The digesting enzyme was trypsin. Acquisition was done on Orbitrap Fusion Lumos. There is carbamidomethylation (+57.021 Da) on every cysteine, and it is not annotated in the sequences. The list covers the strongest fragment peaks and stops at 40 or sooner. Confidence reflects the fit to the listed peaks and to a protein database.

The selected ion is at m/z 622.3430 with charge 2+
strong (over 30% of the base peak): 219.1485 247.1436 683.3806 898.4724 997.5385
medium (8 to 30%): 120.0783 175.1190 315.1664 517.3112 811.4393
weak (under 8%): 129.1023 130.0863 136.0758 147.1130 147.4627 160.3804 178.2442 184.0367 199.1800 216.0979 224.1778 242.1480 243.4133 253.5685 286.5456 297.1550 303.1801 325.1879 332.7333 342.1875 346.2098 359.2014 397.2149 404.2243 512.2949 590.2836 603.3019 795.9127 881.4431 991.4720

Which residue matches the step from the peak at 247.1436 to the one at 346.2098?
gap=99.0662; residue=valine (V); residue mass=99.0684

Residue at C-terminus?
Arginine, symbol R.

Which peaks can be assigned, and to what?
y1+ +R 175.1190, y3+ +PS 359.2014, y6+ +PLN 683.3806, y7+ +Q 811.4393, y8+ +S 898.4724, y9+ +V 997.5385, b2+ +VF 247.1436, b3+ +V 346.2098, y7-H2O++ 397.2149, y8-NH3+ 881.4431, a2+ 219.1485, internal SQ 216.0979, internal VSQ-H2O 297.1550, internal VSQ 315.1664, internal PLN 325.1879, F immonium 120.0783

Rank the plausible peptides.
- VFVSQPLNPSR (0.99)